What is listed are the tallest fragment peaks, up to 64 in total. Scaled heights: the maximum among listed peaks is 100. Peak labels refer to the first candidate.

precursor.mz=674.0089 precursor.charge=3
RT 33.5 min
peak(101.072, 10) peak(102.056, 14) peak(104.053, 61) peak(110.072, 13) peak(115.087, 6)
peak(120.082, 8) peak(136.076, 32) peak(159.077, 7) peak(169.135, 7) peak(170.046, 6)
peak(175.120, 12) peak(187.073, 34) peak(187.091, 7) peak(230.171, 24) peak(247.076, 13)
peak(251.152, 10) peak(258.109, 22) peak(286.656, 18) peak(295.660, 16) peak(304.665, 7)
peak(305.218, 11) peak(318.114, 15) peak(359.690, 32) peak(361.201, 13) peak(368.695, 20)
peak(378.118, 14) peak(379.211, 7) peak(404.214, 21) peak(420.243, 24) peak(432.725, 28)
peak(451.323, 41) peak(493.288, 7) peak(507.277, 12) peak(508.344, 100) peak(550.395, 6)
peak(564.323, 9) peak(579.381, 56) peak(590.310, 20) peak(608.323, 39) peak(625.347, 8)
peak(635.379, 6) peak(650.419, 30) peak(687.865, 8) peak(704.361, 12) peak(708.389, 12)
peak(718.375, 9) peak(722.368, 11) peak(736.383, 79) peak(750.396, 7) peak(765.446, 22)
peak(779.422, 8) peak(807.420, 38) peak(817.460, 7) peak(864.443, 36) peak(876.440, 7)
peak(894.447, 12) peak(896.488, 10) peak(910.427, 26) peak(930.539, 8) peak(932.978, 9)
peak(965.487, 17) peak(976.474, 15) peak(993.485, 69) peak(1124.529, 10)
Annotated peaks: 451.323: y1, 508.344: y2, 579.381: y3, 650.419: y4, 765.446: y5, 896.488: y6, 420.243: b1, 507.277: b2, 608.323: b3, 736.383: b4, 807.420: b5, 864.443: b6, 993.485: b7, 1124.529: b8, 590.310: b3-H2O, 718.375: b4-H2O, 708.389: a4, 779.422: a5, 965.487: a7, 159.077: int(GE-CO), 187.073: int(GE), 247.076: int(MD), 258.109: int(AGE), 318.114: int(GEM), 378.118: int(MMD), 101.072: imm. Q, 102.056: imm. E, 104.053: imm. M, 305.218: intact tag
Peptide call: [TMTpro]-DSTQAGEMMDAAGK[TMTpro] - 0.99
Monoisotopic mass: 2018.9898 Da; Error: +7.4 ppm; Cleavages seen: 13 of 13; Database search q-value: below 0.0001; Protein: Islet cell autoantigen 1-like protein (Ica1l, Q3TY65); Protein positions: 98-111

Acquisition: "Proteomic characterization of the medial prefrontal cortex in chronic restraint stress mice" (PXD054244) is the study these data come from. Source species: Mus musculus. Conditions of this sample: material: medial prefrontal cortex. The peptides come from proteins digested with trypsin. Measured on Orbitrap Fusion Lumos.